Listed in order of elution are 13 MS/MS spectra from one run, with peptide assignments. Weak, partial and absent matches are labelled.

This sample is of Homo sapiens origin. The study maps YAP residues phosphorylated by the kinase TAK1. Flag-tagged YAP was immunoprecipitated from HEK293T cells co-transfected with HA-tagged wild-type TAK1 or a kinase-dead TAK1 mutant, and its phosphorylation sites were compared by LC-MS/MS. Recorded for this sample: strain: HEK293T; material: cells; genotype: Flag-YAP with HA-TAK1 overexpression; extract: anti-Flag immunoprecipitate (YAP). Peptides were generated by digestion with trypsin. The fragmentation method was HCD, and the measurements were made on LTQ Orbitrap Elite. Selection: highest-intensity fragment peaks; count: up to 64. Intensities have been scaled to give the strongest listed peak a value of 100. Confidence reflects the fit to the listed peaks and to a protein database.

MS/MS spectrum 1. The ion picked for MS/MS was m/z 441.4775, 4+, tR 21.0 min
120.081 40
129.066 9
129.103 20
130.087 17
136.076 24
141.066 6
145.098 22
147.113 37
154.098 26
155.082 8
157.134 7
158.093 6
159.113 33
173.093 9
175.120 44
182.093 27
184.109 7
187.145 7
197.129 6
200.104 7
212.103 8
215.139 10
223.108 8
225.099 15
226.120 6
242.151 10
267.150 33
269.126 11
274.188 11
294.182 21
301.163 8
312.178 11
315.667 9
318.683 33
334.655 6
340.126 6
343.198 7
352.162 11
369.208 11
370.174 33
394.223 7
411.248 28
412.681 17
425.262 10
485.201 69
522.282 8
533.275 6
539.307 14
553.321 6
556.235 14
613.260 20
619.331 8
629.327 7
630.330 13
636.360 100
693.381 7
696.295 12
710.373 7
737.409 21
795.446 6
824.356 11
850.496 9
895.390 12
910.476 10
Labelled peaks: y1 +R = 175.120, y2 +V = 274.188, y3 +H = 411.248, y4 +Q = 539.307, y5 +P = 636.360, y5^2 = 318.683, y6 +T = 737.409, y6^2 = 369.208, y7 +L = 850.496, b2 +QA = 200.104, y1-NH3 = 158.093, y3-NH3 = 394.223, y4-NH3 = 522.282, y5-NH3 = 619.331, b2-H2O = 182.093, b3-H2O = 269.126, b4-H2O = 370.174, b5-H2O = 485.201, b6-H2O = 556.235, b7-H2O = 613.260, b8-H2O = 696.295, b10-H2O = 824.356, b11-H2O = 895.390, internal AG = 129.066, internal GT[Dehydrated] = 141.066, internal T[Dehydrated]A = 155.082, internal LT-CO = 187.145, internal LT-H2O = 197.129, internal AGT[Dehydrated] = 212.103, internal LT = 215.139, internal PQ = 226.120, internal GAL = 242.151, internal GALT = 343.198
What it could be: {"QASTDAGT[Dehydrated]AGALTPQHVR": "50%", "QAST[Dehydrated]DAGTAGALTPQHVR": "15%", "QAS[Dehydrated]TDAGTAGALTPQHVR": "10%", "QASTD[Dehydrated]AGTAGALTPQHVR": "10%"}
The site of the modification is ambiguous.

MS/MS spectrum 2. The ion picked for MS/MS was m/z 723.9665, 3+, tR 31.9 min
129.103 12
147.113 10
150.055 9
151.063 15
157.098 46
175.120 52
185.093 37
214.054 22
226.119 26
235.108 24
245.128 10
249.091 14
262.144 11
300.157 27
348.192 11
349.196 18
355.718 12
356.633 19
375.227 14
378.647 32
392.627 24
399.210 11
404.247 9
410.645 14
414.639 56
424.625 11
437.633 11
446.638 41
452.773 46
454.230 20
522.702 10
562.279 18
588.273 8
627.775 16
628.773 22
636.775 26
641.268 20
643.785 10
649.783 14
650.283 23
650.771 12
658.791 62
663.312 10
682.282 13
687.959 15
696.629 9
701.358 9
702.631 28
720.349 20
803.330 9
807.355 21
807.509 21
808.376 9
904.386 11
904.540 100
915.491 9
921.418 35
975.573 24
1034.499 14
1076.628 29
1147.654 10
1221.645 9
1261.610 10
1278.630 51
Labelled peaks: y1 +R = 175.120, y3 +HS = 399.210, y4 +Y = 562.279, y5 +T = 663.312, y6 +G = 720.349, y8 +NS = 921.418, y9 +L = 1034.499, y11 +PF = 1278.630, y14^2 +SSD[Cation:Ca] = 803.330, y17^3 +TTN = 641.268, b2 +TM[Oxidation] = 249.091, y2-NH3 = 245.128, y8-NH3 = 904.386, y11-NH3 = 1261.610, b2-CH4SO = 185.093, precursor-CH4SO^3 = 702.631
What it could be: {"TM[Oxidation]TTNSSDPFLNSGTYHSR plus a calcium ion in place of two protons (+37.947 Da), site not determined": "90%"}

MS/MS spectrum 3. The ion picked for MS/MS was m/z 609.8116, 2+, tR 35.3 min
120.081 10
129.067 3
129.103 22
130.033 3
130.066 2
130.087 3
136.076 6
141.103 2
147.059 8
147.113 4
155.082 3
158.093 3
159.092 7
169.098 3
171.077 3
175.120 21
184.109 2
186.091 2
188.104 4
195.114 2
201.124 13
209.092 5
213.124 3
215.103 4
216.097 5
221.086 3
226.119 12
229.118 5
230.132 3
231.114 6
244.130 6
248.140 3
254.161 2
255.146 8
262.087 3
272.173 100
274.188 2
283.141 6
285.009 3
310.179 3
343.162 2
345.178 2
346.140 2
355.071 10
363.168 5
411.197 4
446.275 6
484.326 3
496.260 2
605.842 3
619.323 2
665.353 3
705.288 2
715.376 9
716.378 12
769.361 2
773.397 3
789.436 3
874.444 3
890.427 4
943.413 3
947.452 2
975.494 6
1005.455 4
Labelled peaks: y1 +R = 175.120, y2 +P = 272.173, y6 = 773.397, y7 +T = 874.444, y8 +T = 975.494, b2 +N[Deamidated]K = 244.130, b3 +T = 345.178, b8 = 947.452, y1-NH3 = 158.093, y2-H2O = 254.161, y2-NH3 = 255.146, b2-H2O = 226.119, internal LD-CO = 201.124, internal LD = 229.118, imm. W = 159.092
What it could be: {"N[Deamidated]KTTSWLDPR": "98%"}
Calculated monoisotopic mass: 1217.6041 Da
Mass error: +3.8 ppm
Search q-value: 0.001

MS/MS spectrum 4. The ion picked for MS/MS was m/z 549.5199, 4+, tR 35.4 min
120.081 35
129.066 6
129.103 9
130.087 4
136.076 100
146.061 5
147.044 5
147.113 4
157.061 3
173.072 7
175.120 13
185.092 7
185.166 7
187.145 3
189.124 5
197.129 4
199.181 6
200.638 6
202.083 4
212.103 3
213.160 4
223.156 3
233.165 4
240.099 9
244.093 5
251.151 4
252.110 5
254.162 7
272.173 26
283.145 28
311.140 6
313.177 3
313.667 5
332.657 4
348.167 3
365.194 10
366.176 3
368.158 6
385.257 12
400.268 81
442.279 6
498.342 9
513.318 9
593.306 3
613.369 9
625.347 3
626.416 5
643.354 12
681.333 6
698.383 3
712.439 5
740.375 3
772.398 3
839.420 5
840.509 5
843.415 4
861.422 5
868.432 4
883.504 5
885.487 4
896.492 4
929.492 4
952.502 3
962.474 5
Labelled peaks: y1 +K = 147.113, y3 +PR = 400.268, y3^2 = 200.638, y5 +QD = 643.354, y6 +W[Dioxidation] = 861.422, y7 +T = 962.474, b2 +YF = 311.140, y1-H2O = 129.103, y1-NH3 = 130.087, y5-H2O = 625.347, y5-H2O^2 = 313.177, y5-NH3^2 = 313.667, y6-H2O = 843.415, a2 = 283.145, internal HI-CO = 223.156, internal DQ = 244.093, internal HI = 251.151, internal NH = 252.110, internal PR = 254.162, internal LNH = 365.194, internal HID = 366.176, imm. F = 120.081, imm. Y = 136.076
What it could be: {"YFLNHIDQTTTW[Dioxidation]QDPRK": "40%", "something unlisted": "60%"}

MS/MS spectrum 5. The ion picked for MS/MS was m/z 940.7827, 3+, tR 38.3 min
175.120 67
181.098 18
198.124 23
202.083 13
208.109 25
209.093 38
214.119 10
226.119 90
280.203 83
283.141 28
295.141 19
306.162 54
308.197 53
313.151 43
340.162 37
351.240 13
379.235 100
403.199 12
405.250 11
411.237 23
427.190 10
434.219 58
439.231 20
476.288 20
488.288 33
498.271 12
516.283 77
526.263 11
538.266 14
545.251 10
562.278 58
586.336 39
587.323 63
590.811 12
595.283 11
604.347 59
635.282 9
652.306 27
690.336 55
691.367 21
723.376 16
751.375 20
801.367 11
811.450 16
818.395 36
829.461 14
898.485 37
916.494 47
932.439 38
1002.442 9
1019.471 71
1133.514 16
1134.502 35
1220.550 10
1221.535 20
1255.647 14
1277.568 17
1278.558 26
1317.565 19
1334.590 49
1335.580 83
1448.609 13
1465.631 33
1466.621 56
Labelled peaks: y1 +R = 175.120, y2 +M = 306.162, y3 +Q = 434.219, y4 +Q = 562.278, y5 +Q = 690.336, y6 +Q = 818.395, y7 +N = 932.439, y8 +S = 1019.471, y9 +N = 1133.514, y10 +S = 1220.550, y11 +G = 1277.568, y12 +G = 1334.590, y13 +M = 1465.631, b2 +QP = 226.119, b6 = 604.347, b8 +PQ = 829.461, b9 +S = 916.494, b13 = 1255.647, y4-NH3 = 545.251, y6-NH3 = 801.367, y8-NH3 = 1002.442, y12-NH3 = 1317.565, y13-NH3 = 1448.609, b2-H2O = 208.109, b2-NH3 = 209.093, b4-NH3 = 403.199, b5-NH3 = 516.283, b6-H2O = 586.336, b6-NH3 = 587.323, b8-H2O = 811.450, b9-H2O = 898.485, a2 = 198.124, internal SN = 202.083, internal GGV = 214.119, internal PQG = 283.141, internal PQS-H2O = 295.141, internal PPL = 308.197, internal PQS = 313.151, internal PQGG = 340.162, internal PPLA = 379.235, internal PPPL = 405.250, internal PQGGV = 439.231, internal PPPLA = 476.288, internal PQSPQ = 538.266, internal PQSPQG = 595.283
What it could be: {"QPPPLAPQSPQGGVMGGSNSNQQQQMR as its M+1 isotope": "70%", "QPPPLAPQSPQGGVMGGSN[Deamidated]SNQQQQMR": "15%", "something unlisted": "15%"}
Either deamidation, or the instrument picked a heavier isotope.

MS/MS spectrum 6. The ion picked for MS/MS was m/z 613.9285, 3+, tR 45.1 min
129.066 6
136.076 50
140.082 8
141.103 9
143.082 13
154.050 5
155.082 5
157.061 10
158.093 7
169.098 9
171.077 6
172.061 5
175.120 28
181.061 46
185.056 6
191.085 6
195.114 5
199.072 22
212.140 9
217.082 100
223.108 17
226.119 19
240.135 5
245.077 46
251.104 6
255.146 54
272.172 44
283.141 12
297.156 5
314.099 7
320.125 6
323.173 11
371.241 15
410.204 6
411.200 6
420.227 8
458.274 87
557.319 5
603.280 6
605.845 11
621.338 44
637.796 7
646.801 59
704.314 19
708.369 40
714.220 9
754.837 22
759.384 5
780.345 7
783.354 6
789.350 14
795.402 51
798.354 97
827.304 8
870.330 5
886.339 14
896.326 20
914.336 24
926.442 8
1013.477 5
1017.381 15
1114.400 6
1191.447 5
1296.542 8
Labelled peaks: nothing assigned
What it could be: unassigned

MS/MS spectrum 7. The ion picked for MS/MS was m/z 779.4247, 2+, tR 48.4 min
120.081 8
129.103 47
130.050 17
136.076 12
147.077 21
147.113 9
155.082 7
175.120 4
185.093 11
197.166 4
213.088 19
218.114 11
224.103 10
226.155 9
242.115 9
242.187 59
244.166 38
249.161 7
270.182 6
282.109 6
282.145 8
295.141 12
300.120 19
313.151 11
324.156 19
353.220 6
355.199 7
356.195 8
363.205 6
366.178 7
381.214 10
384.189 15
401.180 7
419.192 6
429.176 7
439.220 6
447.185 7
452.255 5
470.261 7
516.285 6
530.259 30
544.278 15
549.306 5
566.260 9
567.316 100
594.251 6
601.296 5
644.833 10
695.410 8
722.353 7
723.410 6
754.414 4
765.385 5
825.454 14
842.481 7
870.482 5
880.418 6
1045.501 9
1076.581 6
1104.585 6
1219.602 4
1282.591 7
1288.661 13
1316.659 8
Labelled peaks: y1 +K = 147.113, y2 +P = 244.166, y4 +PE = 470.261, y5 +P = 567.316, y6 +K = 695.410, y7 +F = 842.481, y9 +SF = 1076.581, y11 +PD = 1288.661, y11^2 = 644.833, b2 +K[Formyl]L = 270.182, y2-H2O = 226.155, y3-H2O = 355.199, y4-H2O = 452.255, y5-H2O = 549.306, y7-NH3 = 825.454, a1 = 129.103, a2 = 242.187, internal PD-CO = 185.093, internal PD = 213.088, internal PDS-H2O = 282.109, internal PDS = 300.120, internal PPE = 324.156, internal PDSF = 447.185, internal PDSFFK = 722.353, imm. F = 120.081
What it could be: {"K[Formyl]LPDSFFKPPEPK": "85%", "something unlisted": "15%"}
Calculated monoisotopic mass: 1556.8239 Da
Mass error: +7.0 ppm

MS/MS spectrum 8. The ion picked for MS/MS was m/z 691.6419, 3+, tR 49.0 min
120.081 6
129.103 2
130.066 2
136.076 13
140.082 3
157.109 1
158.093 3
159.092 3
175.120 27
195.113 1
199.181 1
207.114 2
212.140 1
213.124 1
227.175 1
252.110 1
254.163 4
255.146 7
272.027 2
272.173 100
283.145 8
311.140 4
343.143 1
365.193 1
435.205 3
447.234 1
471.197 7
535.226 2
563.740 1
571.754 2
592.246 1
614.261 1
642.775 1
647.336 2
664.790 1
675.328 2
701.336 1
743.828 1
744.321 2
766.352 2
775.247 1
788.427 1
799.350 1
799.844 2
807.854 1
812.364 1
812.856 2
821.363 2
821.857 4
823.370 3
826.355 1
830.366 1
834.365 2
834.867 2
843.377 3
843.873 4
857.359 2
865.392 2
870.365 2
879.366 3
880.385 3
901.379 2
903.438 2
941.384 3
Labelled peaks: y1 +R = 175.120, y2 +P = 272.173, y5 +WQD = 701.336, y7 +TT = 903.438, b2 +YF = 311.140, b5 +LNH = 675.328, b7 +ID[Cation:Ca] = 941.384, b7^2 = 471.197, b8^2 +Q = 535.226, b13^2 = 843.873, b14^2 +D = 901.379, y1-H2O = 157.109, y1-NH3 = 158.093, y2-H2O = 254.163, y2-NH3 = 255.146, b13-H2O^2 = 834.867, a2 = 283.145, a5 = 647.336, internal NH = 252.110, internal LNH = 365.193, imm. F = 120.081, imm. Y = 136.076, imm. W = 159.092
What it could be: {"YFLNHIDQTTTWQDPR and a calcium ion in place of two protons (+37.947 Da), position not fixed by the fragments": "90%"}

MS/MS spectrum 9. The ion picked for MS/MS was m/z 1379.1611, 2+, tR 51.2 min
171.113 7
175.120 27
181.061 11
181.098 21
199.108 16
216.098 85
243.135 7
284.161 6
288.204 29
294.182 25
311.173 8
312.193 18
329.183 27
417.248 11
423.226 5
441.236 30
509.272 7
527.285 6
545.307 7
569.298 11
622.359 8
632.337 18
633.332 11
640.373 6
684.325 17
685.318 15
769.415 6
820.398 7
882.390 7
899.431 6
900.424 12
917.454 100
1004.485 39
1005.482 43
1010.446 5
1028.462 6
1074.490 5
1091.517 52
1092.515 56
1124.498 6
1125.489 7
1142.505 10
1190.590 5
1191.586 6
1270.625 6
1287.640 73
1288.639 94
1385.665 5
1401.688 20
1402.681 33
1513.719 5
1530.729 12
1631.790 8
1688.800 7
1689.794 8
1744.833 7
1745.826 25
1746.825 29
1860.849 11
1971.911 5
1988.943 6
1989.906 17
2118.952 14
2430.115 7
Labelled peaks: y1 +R = 175.120, y2 +L = 288.204, y3 +E = 417.248, y4 +Q = 545.307, y5 +S = 632.337, y7 +GM = 820.398, y8 +P = 917.454, y9 +S = 1004.485, y10 +S = 1091.517, y11 +V = 1190.590, y12 +P = 1287.640, y13 +N[Deamidated] = 1402.681, y14 +Q = 1530.729, y15 +T = 1631.790, y16 +G = 1688.800, y17 +G = 1745.826, y18 +D = 1860.849, b2 +SQ = 216.098, b3 +L = 329.183, b5 +PT = 527.285, b6 +L = 640.373, b7 +E = 769.415, y8-NH3 = 900.424, y10-NH3 = 1074.490, y12-NH3 = 1270.625, y14-NH3 = 1513.719, b3-H2O = 311.173, b5-H2O = 509.272, b6-H2O = 622.359, internal PT-CO = 171.113, internal PT-H2O = 181.098, internal PT = 199.108, internal LE = 243.135, internal PVS = 284.161, internal LPT-H2O = 294.182, internal LPT = 312.193, internal PTLE = 441.236, internal PTLEQ = 569.298, internal PTLEQD = 684.325, y9 isotope = 1005.482, y10 isotope = 1092.515, y11 isotope = 1191.586, y12 isotope = 1288.639, y16 isotope = 1689.794, y17 isotope = 1746.825
What it could be: {"SQLPTLEQDGGTQN[Deamidated]PVSSPGMSQELR": "80%", "SQLPTLEQDGGTQ[Deamidated]NPVSSPGMSQELR": "20%"}
The site of the modification is ambiguous.

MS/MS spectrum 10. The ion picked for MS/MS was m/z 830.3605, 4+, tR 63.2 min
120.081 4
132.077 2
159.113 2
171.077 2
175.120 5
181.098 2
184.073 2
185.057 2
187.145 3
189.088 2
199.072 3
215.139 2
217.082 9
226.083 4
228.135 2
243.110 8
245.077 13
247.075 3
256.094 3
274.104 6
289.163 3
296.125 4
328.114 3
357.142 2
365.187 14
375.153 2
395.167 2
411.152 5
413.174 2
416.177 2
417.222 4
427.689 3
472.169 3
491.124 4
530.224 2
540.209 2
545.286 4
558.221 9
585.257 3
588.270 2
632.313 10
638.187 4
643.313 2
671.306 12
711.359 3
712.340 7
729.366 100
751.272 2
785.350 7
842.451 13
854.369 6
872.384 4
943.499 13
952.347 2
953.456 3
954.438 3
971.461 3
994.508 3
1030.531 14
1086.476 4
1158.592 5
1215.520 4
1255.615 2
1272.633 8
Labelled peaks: y1 +R = 175.120, y2 +N = 289.163, y3 +Q = 417.222, y4 +Q = 545.286, y5 +S = 632.313, y6 +P = 729.366, y6^2 = 365.187, y7 +L = 842.451, y8 +T = 943.499, y9 +S = 1030.531, y10 +Q = 1158.592, y11 +N = 1272.633, y6-H2O = 711.359, y6-NH3 = 712.340, y11-NH3 = 1255.615, b2-H3PO4 = 181.098, b3-H3PO4 = 296.125, b4-H3PO4 = 411.152, b4-H2O = 491.124, b5-H3PO4 = 558.221, b5-H2O = 638.187, b6-H3PO4 = 671.306, b6-H2O = 751.272, b7-H3PO4 = 785.350, b8-H3PO4 = 872.384, b8-H2O = 952.347, b10-H3PO4 = 1086.476, b11-H3PO4 = 1215.520, internal ST-H2O = 171.077, internal TI-CO = 187.145, internal ST = 189.088, internal DT-H2O = 199.072, internal TI = 215.139, internal DT = 217.082, internal LN = 228.135, internal NQ = 243.110, internal DE = 245.077, internal MD = 247.075, internal DTG-H2O = 256.094, internal DTG = 274.104, internal PDD = 328.114, internal TGDT = 375.153, internal NSVD = 416.177, internal PDDFL = 588.270, imm. F = 120.081
What it could be: {"T[Phospho]PDDFLNSVDEMDTGDTINQSTLPSQQNR": "95%"}
Calculated monoisotopic mass: 3317.4031 Da
Mass error: +2.9 ppm
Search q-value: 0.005

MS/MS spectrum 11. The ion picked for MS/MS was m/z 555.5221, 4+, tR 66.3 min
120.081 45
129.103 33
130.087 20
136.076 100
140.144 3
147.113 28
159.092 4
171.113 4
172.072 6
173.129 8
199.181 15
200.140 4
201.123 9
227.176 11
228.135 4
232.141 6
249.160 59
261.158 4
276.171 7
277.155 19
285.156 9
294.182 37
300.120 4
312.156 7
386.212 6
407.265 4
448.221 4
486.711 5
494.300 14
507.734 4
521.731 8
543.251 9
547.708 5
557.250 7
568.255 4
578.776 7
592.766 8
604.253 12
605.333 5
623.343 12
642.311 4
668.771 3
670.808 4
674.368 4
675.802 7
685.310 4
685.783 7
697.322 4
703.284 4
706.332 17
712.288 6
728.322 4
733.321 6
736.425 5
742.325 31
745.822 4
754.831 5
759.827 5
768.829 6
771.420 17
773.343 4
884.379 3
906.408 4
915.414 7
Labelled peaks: y1 +K = 147.113, y2 +F = 294.182, y3 +I = 407.265, y4 +S = 494.300, y5 +E = 623.343, y6 +L = 736.425, y14^2 = 773.343, y17^2 +GNL = 915.414, b2 +LY = 277.155, y1-H2O = 129.103, y1-NH3 = 130.087, y2-H2O = 276.171, y5-H2O = 605.333, y17-H2O^2 = 906.408, a2 = 249.160, internal IG = 171.113, internal GN = 172.072, internal LS-CO = 173.129, internal NL-CO = 200.140, internal LS = 201.123, internal NL = 228.135, internal IF = 261.158, internal IGN = 285.156, internal PSD = 300.120, internal YIGN = 448.221, imm. F = 120.081, imm. Y = 136.076
What it could be: {"LYIGNLSENAAPSDLESIFK, carrying a calcium ion in place of two protons (+37.947 Da) at an undetermined site": "40%", "something unlisted": "60%"}

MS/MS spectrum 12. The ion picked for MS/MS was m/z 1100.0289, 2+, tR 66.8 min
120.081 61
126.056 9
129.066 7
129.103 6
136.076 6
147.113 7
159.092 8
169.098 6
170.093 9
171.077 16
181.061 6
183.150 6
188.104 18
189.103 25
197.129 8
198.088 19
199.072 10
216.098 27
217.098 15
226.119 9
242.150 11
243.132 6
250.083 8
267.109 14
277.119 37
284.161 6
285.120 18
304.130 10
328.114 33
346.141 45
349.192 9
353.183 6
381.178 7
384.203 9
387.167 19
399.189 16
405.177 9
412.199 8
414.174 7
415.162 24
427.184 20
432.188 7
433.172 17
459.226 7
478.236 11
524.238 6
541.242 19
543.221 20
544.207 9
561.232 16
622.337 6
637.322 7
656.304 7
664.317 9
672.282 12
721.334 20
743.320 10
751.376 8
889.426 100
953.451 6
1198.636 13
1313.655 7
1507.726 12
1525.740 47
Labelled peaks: y1 +K = 147.113, y3 +MA = 349.192, y4 +E = 478.236, y5 +W = 664.317, y6 +G = 721.334, y8 +PA = 889.426, y11 +VPL = 1198.636, y12 +D = 1313.655, y14 +PD = 1525.740, b2 +QS = 216.098, b3 +S[Dehydrated] = 285.120, b4 +F = 432.188, b5 +E = 561.232, y1-H2O = 129.103, y14-H2O = 1507.726, b2-H2O = 198.088, b2-NH3 = 199.072, b3-H2O = 267.109, b4-H2O = 414.174, b4-NH3 = 415.162, b5-H2O = 543.221, b5-NH3 = 544.207, b6-H2O = 656.304, a2 = 188.104, internal AG = 129.066, internal PA = 169.098, internal S[Dehydrated]F-CO = 189.103, internal VP = 197.129, internal S[Dehydrated]F = 217.098, internal PAG = 226.119, internal FE = 277.119, internal SS[Dehydrated]F = 304.130, internal PDD = 328.114, internal S[Dehydrated]FE = 346.141, internal PAGW = 412.199, internal PDDV = 427.184, internal SS[Dehydrated]FE = 433.172, internal S[Dehydrated]FEI = 459.226, internal PDDVP = 524.238, internal PAGWE = 541.242, internal PLPAGW = 622.337, internal PDDVPL = 637.322, internal PAGWEM = 672.282, imm. F = 120.081, imm. W = 159.092
What it could be: {"QSS[Dehydrated]FEIPDDVPLPAGWEMAK": "80%", "QS[Dehydrated]SFEIPDDVPLPAGWEMAK": "5%"}
The site of the modification is ambiguous.

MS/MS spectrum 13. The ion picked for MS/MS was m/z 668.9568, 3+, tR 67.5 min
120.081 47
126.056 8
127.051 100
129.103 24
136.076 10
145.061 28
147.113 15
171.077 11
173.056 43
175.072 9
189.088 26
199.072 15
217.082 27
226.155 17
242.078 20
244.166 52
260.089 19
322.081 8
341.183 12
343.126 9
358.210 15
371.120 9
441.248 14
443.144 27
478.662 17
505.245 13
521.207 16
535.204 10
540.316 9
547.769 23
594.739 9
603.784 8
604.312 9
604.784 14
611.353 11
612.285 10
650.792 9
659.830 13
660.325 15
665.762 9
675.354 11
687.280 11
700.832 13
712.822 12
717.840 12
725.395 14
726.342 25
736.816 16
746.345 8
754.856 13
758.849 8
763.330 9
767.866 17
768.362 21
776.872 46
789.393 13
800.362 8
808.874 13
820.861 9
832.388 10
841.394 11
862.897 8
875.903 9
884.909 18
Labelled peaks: y1 +K = 147.113, y2 +P = 244.166, y3 +N = 358.210, y4 +M[Oxidation] = 505.245, y5 +V = 604.312, y6 +A = 675.354, y7 +N = 789.393, y12^2 = 700.832, y14^2 +TD = 808.874, b2 +GD = 173.056, b3 +S = 260.089, y1-H2O = 129.103, y2-H2O = 226.155, y3-NH3 = 341.183, y4-CH4SO = 441.248, y5-CH4SO = 540.316, y6-CH4SO = 611.353, y7-CH4SO = 725.395, y14-CH4SO^2 = 776.872, y14-NH3^2 = 800.362, b3-H2O = 242.078, b4-H2O = 371.120, a2 = 145.061, imm. F = 120.081
What it could be: {"GDSETDLEALFNAVM[Oxidation]NPK + a calcium ion in place of two protons (+37.947 Da) (site open)": "90%"}